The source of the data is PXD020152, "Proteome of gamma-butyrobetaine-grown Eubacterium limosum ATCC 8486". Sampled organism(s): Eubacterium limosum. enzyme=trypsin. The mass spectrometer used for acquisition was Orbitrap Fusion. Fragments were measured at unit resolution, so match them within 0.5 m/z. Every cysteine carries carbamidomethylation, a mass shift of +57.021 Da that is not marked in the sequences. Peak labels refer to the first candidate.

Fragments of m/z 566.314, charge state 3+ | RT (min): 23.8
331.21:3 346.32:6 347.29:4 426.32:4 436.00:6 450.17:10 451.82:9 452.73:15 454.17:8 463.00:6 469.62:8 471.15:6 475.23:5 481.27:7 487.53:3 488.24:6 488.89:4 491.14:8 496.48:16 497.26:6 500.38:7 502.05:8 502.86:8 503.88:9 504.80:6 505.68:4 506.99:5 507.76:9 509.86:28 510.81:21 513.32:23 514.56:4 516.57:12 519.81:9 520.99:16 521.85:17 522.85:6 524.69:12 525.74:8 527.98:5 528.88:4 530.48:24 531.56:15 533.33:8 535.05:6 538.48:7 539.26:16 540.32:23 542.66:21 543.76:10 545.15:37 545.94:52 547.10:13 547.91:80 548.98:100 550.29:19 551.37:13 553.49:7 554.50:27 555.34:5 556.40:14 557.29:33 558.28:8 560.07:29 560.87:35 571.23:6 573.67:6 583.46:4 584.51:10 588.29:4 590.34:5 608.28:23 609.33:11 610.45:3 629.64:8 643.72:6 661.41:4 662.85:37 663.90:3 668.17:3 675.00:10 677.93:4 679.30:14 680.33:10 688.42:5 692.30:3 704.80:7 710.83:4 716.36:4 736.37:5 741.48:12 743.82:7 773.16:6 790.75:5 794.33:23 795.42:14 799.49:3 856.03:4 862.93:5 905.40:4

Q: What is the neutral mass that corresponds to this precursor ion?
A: 1695.920 Da, i.e. (m/z − 1.00728) × 3.

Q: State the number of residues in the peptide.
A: 16 amino acid residues.

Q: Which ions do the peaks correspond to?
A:
| m/z | ion |
|---|---|
| 450.17 | y4 |
| 608.28 | y6 |
| 679.30 | y7 |
| 794.33 | y8 |
| 741.48 | y14 2+ |
| 509.86 | b9 2+ |
| 545.15 | b10 2+ |
| 675.00 | b13 2+ |
| 609.33 | y6 13C |
| 795.42 | y8 13C |

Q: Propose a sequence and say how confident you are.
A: SKKYVLALDAGTTSSR [99%]